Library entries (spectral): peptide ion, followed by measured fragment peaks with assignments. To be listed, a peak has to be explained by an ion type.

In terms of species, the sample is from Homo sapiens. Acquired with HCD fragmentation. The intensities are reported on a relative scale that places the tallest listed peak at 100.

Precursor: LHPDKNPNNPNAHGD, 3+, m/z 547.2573
110.072: 4 immonium H
223.156: 8 a2
251.151: 56 b2
328.126: 2 y3
341.183: 2 internal PDK
455.226: 6 internal PDKN
468.203: 1 y9^2
509.564: 7 y14^3
515.758: 1 b9^2
541.255: 2 prec-18^3
541.583: 2 prec-17^3
589.270: 3 y11^2
610.259: 8 y6
646.783: 2 y12^2
656.825: 1 b12^2
686.307: 3 y13-18^2
686.801: 8 y13-17^2
695.312: 100 y13^2
724.302: 2 y7
935.398: 7 y9
1049.439: 3 y10
Assignment confidence: 0.99